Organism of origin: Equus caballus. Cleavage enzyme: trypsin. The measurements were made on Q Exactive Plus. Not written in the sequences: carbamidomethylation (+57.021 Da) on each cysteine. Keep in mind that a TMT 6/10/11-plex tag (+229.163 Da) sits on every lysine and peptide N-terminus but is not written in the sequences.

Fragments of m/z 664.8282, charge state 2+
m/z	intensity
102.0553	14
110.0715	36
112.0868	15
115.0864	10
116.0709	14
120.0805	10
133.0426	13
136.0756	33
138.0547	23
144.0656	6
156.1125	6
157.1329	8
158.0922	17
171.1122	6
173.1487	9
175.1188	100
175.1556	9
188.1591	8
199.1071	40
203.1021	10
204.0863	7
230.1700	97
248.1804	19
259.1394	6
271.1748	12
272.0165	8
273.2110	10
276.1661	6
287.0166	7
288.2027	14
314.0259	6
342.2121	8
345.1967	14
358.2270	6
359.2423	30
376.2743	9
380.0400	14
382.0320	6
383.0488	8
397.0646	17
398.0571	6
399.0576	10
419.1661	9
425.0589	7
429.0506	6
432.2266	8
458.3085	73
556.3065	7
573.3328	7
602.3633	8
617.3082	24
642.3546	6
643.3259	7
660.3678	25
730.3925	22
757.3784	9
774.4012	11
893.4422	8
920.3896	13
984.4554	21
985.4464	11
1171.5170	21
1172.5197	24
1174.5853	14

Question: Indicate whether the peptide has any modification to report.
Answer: Negative.

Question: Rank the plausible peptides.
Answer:
#1 DTGNLYCTR (confidence 99%)

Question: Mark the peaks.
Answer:
* 112.09 = imm(R-NH3)
* 133.04 = imm(C(cam))
* 136.08 = imm(Y)
* 158.09 = y1-NH3
* 175.12 = y1
* 230.17 = intact tag
* 259.14 = y2-NH3
* 276.17 = y2
* 345.20 = b1
* 419.17 = y3-NH3
* 617.31 = b4
* 730.39 = b5
* 984.46 = y8